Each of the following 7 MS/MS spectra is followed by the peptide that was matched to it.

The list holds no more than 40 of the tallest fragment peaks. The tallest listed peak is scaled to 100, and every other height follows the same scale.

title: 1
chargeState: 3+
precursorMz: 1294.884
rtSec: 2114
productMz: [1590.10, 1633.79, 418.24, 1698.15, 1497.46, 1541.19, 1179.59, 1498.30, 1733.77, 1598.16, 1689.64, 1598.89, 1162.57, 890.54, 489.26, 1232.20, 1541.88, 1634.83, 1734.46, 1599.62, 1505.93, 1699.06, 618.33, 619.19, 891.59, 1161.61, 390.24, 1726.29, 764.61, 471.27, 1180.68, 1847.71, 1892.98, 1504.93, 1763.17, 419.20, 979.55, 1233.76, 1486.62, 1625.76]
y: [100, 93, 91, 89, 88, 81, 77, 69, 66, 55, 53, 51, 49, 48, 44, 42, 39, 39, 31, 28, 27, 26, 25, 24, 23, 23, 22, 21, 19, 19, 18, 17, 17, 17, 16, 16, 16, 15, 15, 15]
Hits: {"(ac)-M(ox)EVAEANSPTEEEEEEEEEEGEEPISEPRPHTR": "fairly high"}
Cleavages seen: 10 of 32
Fragment ions: 390.24 = a3; 418.24 = b3; 419.20 = b3 isotope; 471.27 = b4-H2O; 489.26 = b4; 618.33 = b5; 890.54 = b8; 891.59 = b8 isotope; 979.55 = y8; 1232.20 = y32^3; 1497.46 = y25^2; 1504.93 = y13; 1598.16 = y27^2; 1633.79 = y14; 1634.83 = y14 isotope; 1698.15 = y29^2; 1733.77 = b15; 1847.71 = y32^2

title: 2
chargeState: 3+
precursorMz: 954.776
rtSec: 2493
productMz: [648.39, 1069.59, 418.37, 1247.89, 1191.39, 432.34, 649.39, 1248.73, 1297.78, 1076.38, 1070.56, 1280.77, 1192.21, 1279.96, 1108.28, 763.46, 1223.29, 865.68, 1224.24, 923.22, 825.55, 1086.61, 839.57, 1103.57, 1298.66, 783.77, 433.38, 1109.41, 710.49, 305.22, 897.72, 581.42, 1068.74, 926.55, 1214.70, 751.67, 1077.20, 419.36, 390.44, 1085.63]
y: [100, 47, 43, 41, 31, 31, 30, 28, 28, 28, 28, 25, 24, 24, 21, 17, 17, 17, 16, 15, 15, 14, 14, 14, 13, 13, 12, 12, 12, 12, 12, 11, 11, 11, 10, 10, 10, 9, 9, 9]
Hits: {"(itraq8)-LYEEDDLDRLEQM(ox)EDSEGTVR": "high"}
Cleavages seen: 9 of 20
Fragment ions: 390.44 = a1; 418.37 = b1; 419.36 = b1 isotope; 432.34 = y4; 433.38 = y4 isotope; 581.42 = b2; 648.39 = y6; 649.39 = y6 isotope; 710.49 = b3; 763.46 = y7; 783.77 = y13^2 or b10^2; 839.57 = b4; 897.72 = y15^2; 926.55 = a5; 1069.59 = b6; 1070.56 = b6 isotope; 1108.28 = b15^2; 1223.29 = y20^2; 1297.78 = b8; 1298.66 = b8 isotope

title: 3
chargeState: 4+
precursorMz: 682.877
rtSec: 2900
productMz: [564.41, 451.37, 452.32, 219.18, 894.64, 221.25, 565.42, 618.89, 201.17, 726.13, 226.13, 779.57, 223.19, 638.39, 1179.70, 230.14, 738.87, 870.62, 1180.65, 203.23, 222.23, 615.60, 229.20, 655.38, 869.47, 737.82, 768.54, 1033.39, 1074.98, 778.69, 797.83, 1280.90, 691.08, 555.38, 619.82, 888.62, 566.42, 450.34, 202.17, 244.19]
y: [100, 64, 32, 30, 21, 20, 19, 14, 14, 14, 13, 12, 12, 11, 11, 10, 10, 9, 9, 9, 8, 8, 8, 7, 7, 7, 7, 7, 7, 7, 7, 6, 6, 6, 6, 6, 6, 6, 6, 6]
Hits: {"(itraq8)-M(ox)LVDDIGDVTITNDGATILK(itraq8)": "high"}
Cleavages seen: 9 of 19
Fragment ions: 451.37 = y1; 564.41 = y2; 618.89 = y9^2; 726.13 = y11^2; 778.69 = y4; 779.57 = b4; 888.62 = y6-H2O; 894.64 = b5; 1033.39 = y17^2; 1179.70 = b8; 1180.65 = b8 isotope

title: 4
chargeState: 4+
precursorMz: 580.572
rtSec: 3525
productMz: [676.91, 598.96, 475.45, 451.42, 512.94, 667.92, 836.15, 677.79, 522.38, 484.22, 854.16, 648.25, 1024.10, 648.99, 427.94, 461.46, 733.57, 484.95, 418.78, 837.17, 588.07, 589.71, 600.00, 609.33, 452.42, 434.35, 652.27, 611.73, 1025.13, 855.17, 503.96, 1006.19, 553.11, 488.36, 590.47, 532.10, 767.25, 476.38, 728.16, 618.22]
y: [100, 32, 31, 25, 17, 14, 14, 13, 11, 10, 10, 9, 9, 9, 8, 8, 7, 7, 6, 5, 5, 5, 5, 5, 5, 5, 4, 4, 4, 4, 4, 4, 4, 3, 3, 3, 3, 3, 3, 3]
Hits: {"(itraq8)-EFADSLGVPFLETSAK(itraq8)": "high"}
Cleavages seen: 9 of 15
Fragment ions: 451.42 = y1; 452.42 = y1 isotope; 484.22 = b6^2; 512.94 = b7^2; 522.38 = y2; 598.96 = y8^2; 609.33 = y3; 648.25 = y9^2; 652.27 = b3; 667.92 = y10-H2O^2; 676.91 = y10^2; 733.57 = y11^2; 767.25 = b4; 854.16 = b5; 855.17 = b5 isotope

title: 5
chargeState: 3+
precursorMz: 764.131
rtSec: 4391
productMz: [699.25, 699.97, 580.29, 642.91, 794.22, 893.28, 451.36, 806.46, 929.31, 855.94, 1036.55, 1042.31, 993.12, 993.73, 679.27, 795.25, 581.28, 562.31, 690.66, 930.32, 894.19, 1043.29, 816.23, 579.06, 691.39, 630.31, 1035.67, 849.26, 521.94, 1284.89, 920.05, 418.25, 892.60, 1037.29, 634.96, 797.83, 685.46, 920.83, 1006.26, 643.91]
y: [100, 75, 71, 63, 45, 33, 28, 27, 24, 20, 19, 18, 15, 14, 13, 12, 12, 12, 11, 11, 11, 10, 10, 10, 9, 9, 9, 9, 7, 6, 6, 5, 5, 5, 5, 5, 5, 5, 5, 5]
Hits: {"(itraq8)-LLVDAILNQLVDVEK(itraq8)": "high"}
Cleavages seen: 11 of 14
Fragment ions: 418.25 = b1; 521.94 = b7^2; 579.06 = b8^2; 580.29 = y2; 581.28 = y2 isotope; 630.31 = b3; 642.91 = b9^2; 679.27 = y3; 699.25 = b10^2; 794.22 = y4; 795.25 = y4 isotope; 806.46 = b12^2; 816.23 = b5; 855.94 = b13^2; 893.28 = y5; 894.19 = y5 isotope; 929.31 = b6; 930.32 = b6 isotope; 1006.26 = y6; 1042.31 = b7; 1043.29 = b7 isotope

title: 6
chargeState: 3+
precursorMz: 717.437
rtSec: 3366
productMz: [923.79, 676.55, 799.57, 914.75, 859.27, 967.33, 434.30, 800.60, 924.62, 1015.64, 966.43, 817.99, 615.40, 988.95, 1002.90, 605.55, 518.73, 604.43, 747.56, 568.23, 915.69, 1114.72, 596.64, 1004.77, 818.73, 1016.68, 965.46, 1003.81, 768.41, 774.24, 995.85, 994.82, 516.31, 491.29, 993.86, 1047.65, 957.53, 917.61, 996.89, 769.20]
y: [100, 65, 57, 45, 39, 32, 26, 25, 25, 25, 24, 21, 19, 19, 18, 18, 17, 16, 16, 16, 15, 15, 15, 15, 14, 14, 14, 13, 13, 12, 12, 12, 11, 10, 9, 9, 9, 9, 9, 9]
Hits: {"(itraq8)-EGLK(itraq8)VTDAIVLLDR": "high"}
Cleavages seen: 10 of 13
Fragment ions: 434.30 = b1; 491.29 = b2; 516.31 = y4; 604.43 = b3; 615.40 = y5; 676.55 = b7^2; 768.41 = b9^2; 774.24 = y11^2; 799.57 = y7; 800.60 = y7 isotope; 817.99 = b10^2; 859.27 = y13^2; 914.75 = y8; 915.69 = y8 isotope; 988.95 = b13^2; 1015.64 = y9; 1016.68 = y9 isotope; 1114.72 = y10

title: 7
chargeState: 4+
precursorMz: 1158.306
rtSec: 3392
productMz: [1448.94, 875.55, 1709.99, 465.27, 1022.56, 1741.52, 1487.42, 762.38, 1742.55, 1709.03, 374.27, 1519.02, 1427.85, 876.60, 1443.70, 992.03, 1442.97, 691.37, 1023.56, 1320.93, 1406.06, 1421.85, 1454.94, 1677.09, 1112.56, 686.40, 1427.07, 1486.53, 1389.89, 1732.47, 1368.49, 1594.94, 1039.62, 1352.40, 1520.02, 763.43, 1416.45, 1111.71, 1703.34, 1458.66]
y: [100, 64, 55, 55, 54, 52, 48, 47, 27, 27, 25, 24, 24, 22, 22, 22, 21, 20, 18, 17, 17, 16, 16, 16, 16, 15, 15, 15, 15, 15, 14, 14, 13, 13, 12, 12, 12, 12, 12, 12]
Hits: {"(itraq8)-C(cam)PEALFQPSFLGM(ox)ESC(cam)GIHETTFNSIM(ox)K(itraq8)C(cam)DVDIR": "fairly high"}
Cleavages seen: 8 of 33
Fragment ions: 465.27 = b1; 691.37 = b3; 762.38 = b4; 763.43 = b4 isotope; 875.55 = b5; 876.60 = b5 isotope; 1022.56 = b6; 1023.56 = b6 isotope; 1352.40 = y20^2; 1416.45 = y21^2; 1519.02 = y23^2; 1594.94 = b11

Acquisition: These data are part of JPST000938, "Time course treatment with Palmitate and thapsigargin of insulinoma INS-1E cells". The sample under study is from Rattus rattus. Proteolytic enzyme: trypsin. Spectra from LTQ Orbitrap Velos, fragmentation method CID. Fragment tolerance: 0.5 m/z.